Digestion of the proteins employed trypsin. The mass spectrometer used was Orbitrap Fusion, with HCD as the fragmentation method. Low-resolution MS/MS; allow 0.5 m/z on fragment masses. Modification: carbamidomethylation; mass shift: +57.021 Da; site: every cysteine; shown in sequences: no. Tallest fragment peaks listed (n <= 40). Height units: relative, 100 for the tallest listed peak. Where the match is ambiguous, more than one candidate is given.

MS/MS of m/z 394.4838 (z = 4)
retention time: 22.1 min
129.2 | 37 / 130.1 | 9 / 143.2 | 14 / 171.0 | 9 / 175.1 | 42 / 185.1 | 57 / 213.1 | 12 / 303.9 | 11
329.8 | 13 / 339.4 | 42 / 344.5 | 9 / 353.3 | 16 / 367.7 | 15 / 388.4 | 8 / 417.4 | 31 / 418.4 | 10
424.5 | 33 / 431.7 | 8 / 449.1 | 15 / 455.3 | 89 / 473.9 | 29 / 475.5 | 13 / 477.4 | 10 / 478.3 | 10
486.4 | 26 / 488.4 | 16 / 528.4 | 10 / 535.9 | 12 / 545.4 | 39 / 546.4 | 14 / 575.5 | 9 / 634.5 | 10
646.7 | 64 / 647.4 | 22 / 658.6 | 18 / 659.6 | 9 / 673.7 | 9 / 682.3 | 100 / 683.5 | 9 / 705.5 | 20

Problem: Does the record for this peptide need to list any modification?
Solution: Nope.

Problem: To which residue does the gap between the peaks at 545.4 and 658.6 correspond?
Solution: Observed difference: 113.2. Matching residue: leucine or isoleucine (L/I). Residue mass: 113.1.

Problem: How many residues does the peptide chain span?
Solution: The peptide is 14 residues long.

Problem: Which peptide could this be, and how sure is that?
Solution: IVAGERPGHLKLER, probability 99%

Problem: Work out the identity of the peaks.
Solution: {"y1": 175.1, "y3": 417.4, "y4": 545.4, "y5": 658.6, "y5++": 329.8, "y8++": 475.5, "y11++": 646.7, "y11+++": 431.7, "y12++": 682.3, "y12+++": 455.3, "b2": 213.1, "b10+++": 344.5, "y4-NH3": 528.4, "b7-H2O": 705.5, "b7-H2O++": 353.3, "a2": 185.1, "y3 isotope": 418.4, "y4 isotope": 546.4, "y5 isotope": 659.6}

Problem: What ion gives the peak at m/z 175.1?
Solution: The m/z 175.1 peak is y1, meaning the last residue (R), charge 1+.